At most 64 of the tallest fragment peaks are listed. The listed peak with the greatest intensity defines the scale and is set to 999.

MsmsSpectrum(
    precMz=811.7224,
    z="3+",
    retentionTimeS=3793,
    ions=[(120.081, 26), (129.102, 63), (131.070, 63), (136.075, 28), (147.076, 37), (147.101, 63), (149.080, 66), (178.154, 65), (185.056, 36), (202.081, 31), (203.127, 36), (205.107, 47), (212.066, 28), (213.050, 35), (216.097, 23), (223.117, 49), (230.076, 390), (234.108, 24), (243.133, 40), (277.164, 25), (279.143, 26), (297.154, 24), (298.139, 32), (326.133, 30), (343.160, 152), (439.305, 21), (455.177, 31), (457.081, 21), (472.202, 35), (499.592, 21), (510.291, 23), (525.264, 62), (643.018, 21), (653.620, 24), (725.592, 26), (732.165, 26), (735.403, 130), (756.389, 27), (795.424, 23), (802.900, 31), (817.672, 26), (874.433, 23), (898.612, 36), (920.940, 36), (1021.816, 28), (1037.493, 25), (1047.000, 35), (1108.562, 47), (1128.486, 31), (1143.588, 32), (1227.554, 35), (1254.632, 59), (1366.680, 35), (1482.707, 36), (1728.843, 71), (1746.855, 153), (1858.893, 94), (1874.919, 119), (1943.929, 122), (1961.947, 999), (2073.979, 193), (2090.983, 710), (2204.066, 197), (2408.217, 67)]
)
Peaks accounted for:
120.08 imm F
136.08 imm Y
147.08 y1
202.08 a2
212.07 b2-H2O
213.05 b2-NH3
216.10 y2-H2O
230.08 b2
234.11 y2
243.13 internal LE
326.13 b3-NH3
343.16 b3
455.18 b4-NH3
472.20 b4
525.26 y4
735.40 y6
1254.63 y10
1728.84 y14-H2O
1746.86 y14
1874.92 y15
1943.93 y16-H2O
1961.95 y16
2090.98 y17
2204.07 y18
Possible sequences:
  DNLESQTYEVFEKDPIKYSQ: 0.99
Elemental formula: C108H161N25O39
Matched intensity: 68%
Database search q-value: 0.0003
Source protein: Protein arginine N-methyltransferase 5 (PRMT5, A7YW45)
Protein's organism: Bos taurus
Precursor neutral mass: 2432.145 Da
Order not fixed by the main ion series: D1-N2, T7-V10, F11-D14, P15-I16, K17-Y18

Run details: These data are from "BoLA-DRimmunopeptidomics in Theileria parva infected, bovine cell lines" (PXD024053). Sampled organism(s): Bos taurus. Immunopeptidomics of Theileria parva-infected bovine lymphocyte cell lines with defined BoLA genotypes, to identify parasite peptides presented by BoLA-I and BoLA-DR as candidate T-cell antigens. These runs hold BoLA-DR (ILA-21) eluted peptides from individual cell lines, split into pooled odd and even HPLC fractions. Note that the peptides were measured with no protease digestion.